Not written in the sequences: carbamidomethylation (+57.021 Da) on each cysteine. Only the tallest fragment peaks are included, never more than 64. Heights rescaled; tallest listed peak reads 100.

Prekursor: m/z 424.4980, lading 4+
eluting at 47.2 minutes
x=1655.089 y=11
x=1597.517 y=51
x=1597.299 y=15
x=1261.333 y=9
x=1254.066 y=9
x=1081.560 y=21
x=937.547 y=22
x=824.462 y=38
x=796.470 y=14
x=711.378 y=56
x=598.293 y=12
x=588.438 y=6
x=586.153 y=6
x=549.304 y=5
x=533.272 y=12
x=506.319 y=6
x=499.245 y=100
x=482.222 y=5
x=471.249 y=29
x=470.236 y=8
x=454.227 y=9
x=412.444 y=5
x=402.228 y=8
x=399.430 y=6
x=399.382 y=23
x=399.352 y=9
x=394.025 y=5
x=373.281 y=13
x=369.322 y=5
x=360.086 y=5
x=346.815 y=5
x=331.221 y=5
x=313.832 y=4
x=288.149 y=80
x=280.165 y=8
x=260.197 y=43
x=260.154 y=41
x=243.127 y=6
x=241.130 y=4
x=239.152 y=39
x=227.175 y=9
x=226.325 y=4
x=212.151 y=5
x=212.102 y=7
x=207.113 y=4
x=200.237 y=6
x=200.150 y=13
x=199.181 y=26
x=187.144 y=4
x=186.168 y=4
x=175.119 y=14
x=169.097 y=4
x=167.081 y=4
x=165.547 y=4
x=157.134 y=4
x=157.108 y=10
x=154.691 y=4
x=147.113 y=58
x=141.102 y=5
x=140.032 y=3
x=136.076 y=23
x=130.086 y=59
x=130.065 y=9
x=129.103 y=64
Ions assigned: 147.113 (y1 +K), 260.197 (y2 +I), 373.281 (y3 +L), 187.144 (y3++), 288.149 (b2 +RM), 499.245 (b4 +PN), 1081.560 (b9), 129.103 (y1-H2O), 130.086 (y1-NH3), 482.222 (b4-NH3), 260.154 (a2), 471.249 (a4), 454.227 (int PDQL), 470.236 (int TRPD)
Matches: {"RMPNITRPDQLLIK": "highly likely, 90%"}
Chemical formula: C74H131N23O20S; Share of listed intensity explained: 48%; Source protein: Zinc binding dehydrogenase, putative (G4LZ82); Organism: Schistosoma mansoni; Neutral mass: 1693.963 Da

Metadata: Derived from Schistosoma mansoni. Conditions of this sample: material: esophageal fragment; time: adult, 45 days after mouse infection. Digested with trypsin.